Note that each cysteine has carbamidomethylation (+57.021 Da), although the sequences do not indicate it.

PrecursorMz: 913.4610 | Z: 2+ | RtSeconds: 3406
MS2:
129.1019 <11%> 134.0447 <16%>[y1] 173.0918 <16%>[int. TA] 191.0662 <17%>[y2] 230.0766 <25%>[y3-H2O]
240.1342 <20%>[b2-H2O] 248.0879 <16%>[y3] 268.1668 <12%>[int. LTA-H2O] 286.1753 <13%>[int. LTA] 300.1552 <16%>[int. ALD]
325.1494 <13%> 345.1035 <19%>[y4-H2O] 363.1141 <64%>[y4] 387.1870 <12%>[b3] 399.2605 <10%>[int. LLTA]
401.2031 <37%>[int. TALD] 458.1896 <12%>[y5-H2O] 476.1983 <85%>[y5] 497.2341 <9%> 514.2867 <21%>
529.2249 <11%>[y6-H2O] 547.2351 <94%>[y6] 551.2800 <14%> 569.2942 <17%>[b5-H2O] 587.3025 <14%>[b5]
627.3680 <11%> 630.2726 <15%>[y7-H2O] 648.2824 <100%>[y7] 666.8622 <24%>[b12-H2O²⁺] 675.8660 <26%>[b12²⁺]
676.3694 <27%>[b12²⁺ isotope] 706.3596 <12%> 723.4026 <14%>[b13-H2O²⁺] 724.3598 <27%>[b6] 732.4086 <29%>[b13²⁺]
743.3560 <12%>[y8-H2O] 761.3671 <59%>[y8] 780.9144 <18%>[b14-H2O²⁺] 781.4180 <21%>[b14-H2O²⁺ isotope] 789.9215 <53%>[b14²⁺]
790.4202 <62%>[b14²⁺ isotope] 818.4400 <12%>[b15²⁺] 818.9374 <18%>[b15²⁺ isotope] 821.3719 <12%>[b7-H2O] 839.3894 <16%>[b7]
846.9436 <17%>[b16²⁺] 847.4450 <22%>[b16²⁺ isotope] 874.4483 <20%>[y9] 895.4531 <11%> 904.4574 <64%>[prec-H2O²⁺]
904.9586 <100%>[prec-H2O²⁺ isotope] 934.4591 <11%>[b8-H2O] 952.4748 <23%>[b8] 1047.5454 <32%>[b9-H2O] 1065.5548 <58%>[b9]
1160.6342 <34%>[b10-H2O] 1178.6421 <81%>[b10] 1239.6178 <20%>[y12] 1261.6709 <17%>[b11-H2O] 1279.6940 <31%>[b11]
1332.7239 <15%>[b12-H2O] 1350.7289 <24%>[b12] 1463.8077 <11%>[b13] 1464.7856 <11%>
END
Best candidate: EKETVHDLLLTALDGGD (firm)
Modified residues: none; Chemical formula: C78H128N20O30; Calculated mass: 1824.9105 Da; Precursor error: -1.7 ppm; Matched intensity: 94%; Bond coverage: 13 of 16; Taxon: Homo sapiens; Order taken from the database: E1-E3, T4-V5

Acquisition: The sample under study is from Homo sapiens. Method used for fragmentation: HCD.